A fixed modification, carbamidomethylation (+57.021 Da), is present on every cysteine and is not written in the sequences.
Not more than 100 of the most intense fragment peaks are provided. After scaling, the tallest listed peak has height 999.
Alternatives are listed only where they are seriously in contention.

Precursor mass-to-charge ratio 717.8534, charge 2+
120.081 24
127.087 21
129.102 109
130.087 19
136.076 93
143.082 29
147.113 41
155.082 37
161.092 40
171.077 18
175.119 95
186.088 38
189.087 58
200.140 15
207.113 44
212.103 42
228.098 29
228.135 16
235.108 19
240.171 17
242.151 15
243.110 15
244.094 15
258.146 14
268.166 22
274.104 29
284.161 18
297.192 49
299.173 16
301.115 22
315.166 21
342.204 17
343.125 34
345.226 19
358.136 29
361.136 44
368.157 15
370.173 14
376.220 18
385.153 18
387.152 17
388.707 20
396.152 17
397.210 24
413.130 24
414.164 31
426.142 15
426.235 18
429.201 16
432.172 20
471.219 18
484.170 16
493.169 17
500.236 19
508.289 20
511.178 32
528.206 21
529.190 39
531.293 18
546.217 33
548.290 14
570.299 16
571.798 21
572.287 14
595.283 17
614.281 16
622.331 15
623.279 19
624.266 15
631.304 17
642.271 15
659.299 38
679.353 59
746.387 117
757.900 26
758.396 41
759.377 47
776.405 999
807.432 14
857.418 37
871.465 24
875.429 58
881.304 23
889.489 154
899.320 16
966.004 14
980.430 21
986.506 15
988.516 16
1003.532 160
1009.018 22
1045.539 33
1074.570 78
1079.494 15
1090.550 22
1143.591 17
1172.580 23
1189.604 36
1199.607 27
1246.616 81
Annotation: 127.087: internal PG-CO, 136.076: Y immonium, 155.082: internal PG, 161.092: a2, 171.077: b2-H2O, 175.119: y1, 186.088: internal AN, 189.087: b2, 200.140: internal NL-CO, 228.098: b3-H2O, 228.135: internal NL, 244.094: internal GDA, 268.166: internal LPG, 274.104: internal TGD, 299.173: internal ANL, 301.115: internal DAN, 343.125: b4-H2O, 345.226: y3, 358.136: internal GDAN, 361.136: b4, 388.707: y7(2+), 414.164: b5-H2O, 432.172: b5, 508.289: y4, 528.206: b6-H2O, 529.190: b6-NH3, 546.217: b6, 622.331: y5, 631.304: a7, 642.271: b7-NH3, 659.299: b7, 679.353: y6, 759.377: y7-NH3, 776.405: y7, 889.489: y8, 986.506: y9-NH3, 1003.532: y9, 1074.570: y10, 1172.580: y11-NH3, 1189.604: y11, 1246.616: y12
Assignment: STGDANLPGNYGLR
Est. probability: 99%
Modified residues: none
Formula: C60H95N19O22
Share of listed intensity explained: 64%
Bonds covered: 11 of 13
Taxon: Homo sapiens

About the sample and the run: Derived from Homo sapiens. Sample details: clinical group: histologically normal; time: fetal; material: gut; extract: basic reversed-phase peptide fractionation; method: basic reversed-phase fractionation, LTQ Orbitrap Elite; fraction: 01. Note that fragmentation was by HCD.